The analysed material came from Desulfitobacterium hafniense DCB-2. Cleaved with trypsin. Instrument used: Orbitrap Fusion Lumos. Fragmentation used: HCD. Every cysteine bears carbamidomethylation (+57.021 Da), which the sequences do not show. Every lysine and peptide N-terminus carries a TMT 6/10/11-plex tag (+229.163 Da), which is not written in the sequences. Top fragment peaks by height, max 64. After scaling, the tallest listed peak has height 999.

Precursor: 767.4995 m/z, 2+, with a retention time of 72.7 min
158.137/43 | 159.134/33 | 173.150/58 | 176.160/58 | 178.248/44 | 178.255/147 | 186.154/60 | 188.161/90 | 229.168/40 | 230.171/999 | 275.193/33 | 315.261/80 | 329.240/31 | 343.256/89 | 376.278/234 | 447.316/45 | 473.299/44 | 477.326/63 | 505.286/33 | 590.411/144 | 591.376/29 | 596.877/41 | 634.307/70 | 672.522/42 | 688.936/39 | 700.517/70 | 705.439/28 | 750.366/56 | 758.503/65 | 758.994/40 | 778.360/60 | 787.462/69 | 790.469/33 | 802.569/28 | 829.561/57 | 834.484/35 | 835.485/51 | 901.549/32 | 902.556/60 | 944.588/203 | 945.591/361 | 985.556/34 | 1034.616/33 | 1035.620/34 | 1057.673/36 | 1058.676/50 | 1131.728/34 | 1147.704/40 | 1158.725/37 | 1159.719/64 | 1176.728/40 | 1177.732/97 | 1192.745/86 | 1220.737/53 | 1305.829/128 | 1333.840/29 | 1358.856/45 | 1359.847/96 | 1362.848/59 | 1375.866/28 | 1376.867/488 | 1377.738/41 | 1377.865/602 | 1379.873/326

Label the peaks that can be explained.
y1 (376.278); y2 (477.326); y3 (590.411); y4 (705.439); y5 (834.484); b1 (343.256); b2 (700.517); b3 (829.561); b4 (944.588); b5 (1057.673); b6 (1158.725); a1 (315.261); a2 (672.522); cleaved tag (230.171)

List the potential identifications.
1. LKEDLTK - 0.99

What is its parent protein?
GTP diphosphokinase (Dhaf_3609, B8FQT9), residues 543 to 549.

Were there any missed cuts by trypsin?
missed=1; after K2.

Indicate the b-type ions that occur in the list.
b1, b2, b3, b4, b5 and b6.